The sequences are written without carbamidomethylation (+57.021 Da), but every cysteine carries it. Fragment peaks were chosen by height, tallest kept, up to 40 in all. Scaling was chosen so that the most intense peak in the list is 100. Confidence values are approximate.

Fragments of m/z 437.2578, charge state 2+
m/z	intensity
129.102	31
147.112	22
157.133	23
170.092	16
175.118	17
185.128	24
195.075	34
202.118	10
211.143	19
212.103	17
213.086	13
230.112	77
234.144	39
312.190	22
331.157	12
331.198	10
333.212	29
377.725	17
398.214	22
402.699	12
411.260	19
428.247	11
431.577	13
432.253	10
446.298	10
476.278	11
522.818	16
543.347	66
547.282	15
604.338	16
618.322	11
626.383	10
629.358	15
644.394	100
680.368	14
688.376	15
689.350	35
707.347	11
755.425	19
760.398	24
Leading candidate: TQTPLVSK
Conf.: 90%
Other possibilities: nothing close
Elemental formula: C38H68N10O13
Bonds covered: 6 of 7
Source protein: Nuclear pore complex protein 14 (npp-14, Q17602)
Residues: 956-963
Taxon: Caenorhabditis elegans
Observed mass: 872.501 Da
Ion assignments: 644.39 (y6), 230.11 (b2), 543.35 (y5), 234.14 (y2), 129.10 (y1-H2O), 333.21 (y3), 147.11 (y1), 312.19 (TPL internal), 211.14 (PL internal), 411.26 (TPLV internal), 755.43 (y7-NH3), 377.73 (y7-H2O²⁺), 212.10 (b2-H2O), 213.09 (b2-NH3), 331.16 (b3), 428.25 (precursor-H2O²⁺), 202.12 (a2), 626.38 (y6-H2O), 446.30 (y4)

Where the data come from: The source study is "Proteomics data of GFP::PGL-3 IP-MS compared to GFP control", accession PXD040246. The sample derives from Caenorhabditis elegans. Sample conditions: material: embryos; treatment: heat stress (26 °C); extract: GFP-Trap immunoprecipitation. Protease for the digest: trypsin. Spectra from Orbitrap Exploris 480, fragmentation method HCD.